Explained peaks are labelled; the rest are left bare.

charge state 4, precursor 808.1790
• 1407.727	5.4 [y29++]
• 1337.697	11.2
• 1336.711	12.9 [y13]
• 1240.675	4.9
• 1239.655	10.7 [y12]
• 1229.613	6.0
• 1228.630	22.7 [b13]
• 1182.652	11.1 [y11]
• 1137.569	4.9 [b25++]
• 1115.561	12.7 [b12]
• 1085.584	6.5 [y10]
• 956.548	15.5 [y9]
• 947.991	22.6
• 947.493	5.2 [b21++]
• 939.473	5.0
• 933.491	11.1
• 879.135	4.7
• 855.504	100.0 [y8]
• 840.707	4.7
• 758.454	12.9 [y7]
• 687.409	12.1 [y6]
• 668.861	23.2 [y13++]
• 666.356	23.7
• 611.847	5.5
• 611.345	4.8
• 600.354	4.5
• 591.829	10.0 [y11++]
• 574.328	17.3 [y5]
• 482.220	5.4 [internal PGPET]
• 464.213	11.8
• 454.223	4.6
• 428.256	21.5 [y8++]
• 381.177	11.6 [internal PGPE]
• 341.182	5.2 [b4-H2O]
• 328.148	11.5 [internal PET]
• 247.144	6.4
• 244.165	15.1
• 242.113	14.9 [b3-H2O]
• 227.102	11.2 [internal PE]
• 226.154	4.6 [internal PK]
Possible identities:
1) ASTVGAAGWKGELPKAGGSPAPGPETPAISPSKR (prob. 90%)
Theoretical neutral mass: 3228.6891 Da | Bonds covered: 12 of 33 | Protein: Deoxyuridine 5'-triphosphate nucleotidohydrolase, mitochondrial (DUT, P33316) | Protein positions: 70-103 | Organism: Homo sapiens | Precursor neutral mass: 3228.687 Da

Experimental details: The sample analysed here came from Homo sapiens. Sample conditions: clinical group: rheumatoid arthritis; material: CD14+ monocytes; method: LC-MS/MS Q Exactive. Ions fragmented via HCD.